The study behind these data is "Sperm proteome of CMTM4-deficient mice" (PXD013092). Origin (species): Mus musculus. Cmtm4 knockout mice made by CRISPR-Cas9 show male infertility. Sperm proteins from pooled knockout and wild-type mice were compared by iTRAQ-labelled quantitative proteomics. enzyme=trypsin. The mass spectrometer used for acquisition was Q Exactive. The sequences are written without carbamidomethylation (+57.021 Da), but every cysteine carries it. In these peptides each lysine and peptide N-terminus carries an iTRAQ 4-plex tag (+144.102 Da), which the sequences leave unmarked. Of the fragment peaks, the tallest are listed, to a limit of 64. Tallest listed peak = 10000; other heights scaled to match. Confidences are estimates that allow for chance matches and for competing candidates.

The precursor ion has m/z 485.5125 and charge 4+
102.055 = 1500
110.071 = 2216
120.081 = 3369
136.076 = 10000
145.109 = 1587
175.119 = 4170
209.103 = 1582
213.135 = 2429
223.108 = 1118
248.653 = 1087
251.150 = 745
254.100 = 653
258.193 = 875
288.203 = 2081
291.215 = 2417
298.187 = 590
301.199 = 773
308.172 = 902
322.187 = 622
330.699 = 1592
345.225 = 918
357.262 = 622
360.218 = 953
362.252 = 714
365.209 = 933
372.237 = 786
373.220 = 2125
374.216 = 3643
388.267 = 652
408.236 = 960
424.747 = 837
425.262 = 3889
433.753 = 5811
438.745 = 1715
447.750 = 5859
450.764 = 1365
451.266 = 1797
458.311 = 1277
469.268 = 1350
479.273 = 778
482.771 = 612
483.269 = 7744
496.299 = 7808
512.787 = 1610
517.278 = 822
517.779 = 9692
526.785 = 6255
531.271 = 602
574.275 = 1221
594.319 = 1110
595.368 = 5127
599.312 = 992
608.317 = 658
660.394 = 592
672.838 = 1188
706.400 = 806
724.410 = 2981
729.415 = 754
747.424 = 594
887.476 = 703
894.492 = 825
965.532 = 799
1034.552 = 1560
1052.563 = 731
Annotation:
102.055 imm E
110.071 imm H
120.081 imm F
136.076 imm Y
145.109 intact tag
175.119 y_1
209.103 int AH
213.135 y_3++
248.653 y_4++
251.150 int HL
288.203 y_2
298.187 y_5++
308.172 int VAH
322.187 b_4-NH3++
330.699 b_4++
365.209 b_5-H2O++
374.216 b_5++
408.236 y_3-NH3
425.262 y_3
438.745 b_6-H2O++
447.750 b_6++
479.273 y_4-NH3
483.269 b_7++
496.299 y_4
517.779 b_8-H2O++
526.785 b_8++
595.368 y_5
599.312 b_9-H2O++
608.317 b_9++
660.394 b_4
672.838 b_10++
706.400 y_6-H2O
724.410 y_6
729.415 b_5-H2O
747.424 b_5
887.476 y_7
894.492 b_6
965.532 b_7
1034.552 b_8-H2O
1052.563 b_8
Top candidate: GKGESFASYEVAHLR
Reliability: firm
Elemental formula: C81[13C]6H135N23[15N]2O25
Monoisotopic mass: 1938.0203 Da
Explained intensity: 77%
Bonds covered: 11 of 14
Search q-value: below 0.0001
Observed mass: 1938.021 Da